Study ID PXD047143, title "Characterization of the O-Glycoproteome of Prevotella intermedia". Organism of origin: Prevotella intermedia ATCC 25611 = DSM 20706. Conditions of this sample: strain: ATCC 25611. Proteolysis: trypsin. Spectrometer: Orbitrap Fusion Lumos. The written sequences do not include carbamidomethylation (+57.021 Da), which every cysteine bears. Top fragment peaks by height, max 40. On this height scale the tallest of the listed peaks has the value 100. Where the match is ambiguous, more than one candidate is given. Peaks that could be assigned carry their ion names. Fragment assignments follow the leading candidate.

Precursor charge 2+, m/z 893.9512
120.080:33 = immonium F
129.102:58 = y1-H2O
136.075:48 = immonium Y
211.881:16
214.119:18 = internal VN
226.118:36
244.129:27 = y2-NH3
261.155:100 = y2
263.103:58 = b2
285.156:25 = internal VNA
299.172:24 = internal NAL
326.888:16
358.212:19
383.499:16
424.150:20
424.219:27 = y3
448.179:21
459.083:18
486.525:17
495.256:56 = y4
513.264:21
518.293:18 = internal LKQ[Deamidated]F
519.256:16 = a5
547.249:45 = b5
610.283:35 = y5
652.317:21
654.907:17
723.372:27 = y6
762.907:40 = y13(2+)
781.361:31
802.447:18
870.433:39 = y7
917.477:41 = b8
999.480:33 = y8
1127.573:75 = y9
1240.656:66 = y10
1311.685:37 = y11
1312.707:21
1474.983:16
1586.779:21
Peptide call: FDVNALKQ[Deamidated]FIDAYNK
Estimated confidence: high
Modifications: deamidation on Q8 | Molecular formula: C83H123N19O25 | Calculated monoisotopic mass: 1785.8938 Da | Mass error: -3.3 ppm | Cleavages seen: 11 of 14 | Observed mass: 1785.888 Da | Order not fixed by the main ion series: F1-D2, V3-N4, N14-K15